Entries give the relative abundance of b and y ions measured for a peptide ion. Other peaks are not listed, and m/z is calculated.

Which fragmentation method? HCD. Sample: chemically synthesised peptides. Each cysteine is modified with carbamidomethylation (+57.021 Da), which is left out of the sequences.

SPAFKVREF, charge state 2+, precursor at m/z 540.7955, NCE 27
166.086 = 9 <y1>
185.092 = 35 <b2>
256.129 = 53 <b3>
339.700 = 4 <y5++>
393.735 = 8 <b7++>
403.198 = 22 <b4>
413.235 = 14 <y6++>
448.753 = 64 <y7++>
451.230 = 18 <y3>
458.256 = 18 <b8++>
497.279 = 100 <y8++>
531.293 = 10 <b5>
550.298 = 50 <y4>
630.361 = 7 <b6>
678.393 = 70 <y5>
786.462 = 5 <b7>
825.462 = 91 <y6>
896.499 = 67 <y7>
993.552 = 3 <y8>

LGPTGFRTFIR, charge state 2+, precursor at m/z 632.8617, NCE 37
171.113 = 21 <b2>
175.119 = 100 <y1>
288.203 = 6 <y2>
435.271 = 6 <y3>
448.759 = 9 <y7++>
536.319 = 21 <y4>
545.806 = 6 <b10++>
547.809 = 24 <y9++>
576.320 = 41 <y10++>
729.404 = 6 <b7>
830.452 = 3 <b8>
977.520 = 21 <b9>
1090.604 = 18 <b10>

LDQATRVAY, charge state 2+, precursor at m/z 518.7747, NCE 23
182.081 = 86 <y1>
229.118 = 53 <b2>
253.118 = 50 <y2>
343.185 = 14 <b6++>
352.187 = 9 <y3>
357.177 = 47 <b3>
392.719 = 37 <b7++>
404.719 = 87 <y7++>
428.238 = 91 <b8++>
462.233 = 12 <y8++>
508.288 = 22 <y4>
529.262 = 5 <b5>
609.336 = 70 <y5>
680.373 = 100 <y6>
685.363 = 24 <b6>
784.431 = 56 <b7>
808.431 = 72 <y7>
855.468 = 79 <b8>
923.458 = 48 <y8>

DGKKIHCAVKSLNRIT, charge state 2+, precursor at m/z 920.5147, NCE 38
173.056 = 3 <b2>
301.151 = 22 <b3>
389.251 = 8 <y3>
429.246 = 45 <b4>
503.294 = 7 <y4>
542.330 = 58 <b5>
616.378 = 16 <y5>
649.854 = 29 <y11++>
679.389 = 18 <b6>
703.410 = 38 <y6>
706.396 = 10 <y12++>
770.443 = 23 <y13++>
804.444 = 11 <b14++>
831.505 = 39 <y7>
834.491 = 4 <y14++>
839.419 = 6 <b7>
863.001 = 21 <y15++>
910.456 = 11 <b8>
930.573 = 25 <y8>
1001.610 = 63 <y9>
1009.525 = 9 <b9>
1161.641 = 96 <y10>
1298.700 = 100 <y11>
1411.784 = 31 <y12>

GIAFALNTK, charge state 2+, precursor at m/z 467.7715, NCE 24
147.113 = 1 <y1>
171.113 = 51 <b2>
242.150 = 26 <b3>
248.160 = 2 <y2>
347.200 = 5 <y6++>
362.203 = 7 <y3>
382.719 = 8 <y7++>
389.218 = 2 <b4>
460.255 = 2 <b5>
475.287 = 15 <y4>
546.325 = 45 <y5>
693.393 = 49 <y6>
764.430 = 100 <y7>

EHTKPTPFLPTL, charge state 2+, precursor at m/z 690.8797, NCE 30
132.102 = 2 <y1>
233.150 = 15 <y2>
267.109 = 16 <b2>
330.202 = 100 <y3>
368.156 = 5 <b3>
443.286 = 6 <y4>
469.740 = 3 <b8++>
496.251 = 4 <b4>
526.282 = 6 <b9++>
574.809 = 2 <b10++>
625.332 = 2 <b11++>
626.358 = 1 <y11++>
687.408 = 2 <y6>
694.352 = 4 <b6>
885.508 = 2 <y8>
938.473 = 6 <b8>
1013.603 = 2 <y9>
1051.557 = 46 <b9>
1114.651 = 5 <y10>

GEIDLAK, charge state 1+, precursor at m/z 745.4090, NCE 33
147.113 = 23 <y1>
187.071 = 60 <b2>
218.150 = 52 <y2>
300.155 = 42 <b3>
331.234 = 53 <y3>
415.182 = 100 <b4>
446.261 = 31 <y4>
528.266 = 24 <b5>
559.345 = 21 <y5>
599.304 = 13 <b6>

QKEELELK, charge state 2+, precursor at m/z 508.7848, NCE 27
147.113 = 50 <y1>
260.197 = 100 <y2>
389.239 = 12 <y3>
444.755 = 25 <y7++>
502.324 = 38 <y4>
631.366 = 25 <y5>
760.409 = 100 <y6>

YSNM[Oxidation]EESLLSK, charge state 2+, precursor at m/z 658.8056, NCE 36
147.113 = 36 <y1>
234.145 = 100 <y2>
251.103 = 18 <b2>
347.229 = 46 <y3>
365.146 = 8 <b3>
460.313 = 16 <y4>
476.736 = 10 <y8++>
512.181 = 3 <b4>
547.345 = 40 <y5>
676.388 = 47 <y6>
805.430 = 44 <y7>
952.466 = 17 <y8>
1066.509 = 10 <y9>
1153.541 = 13 <y10>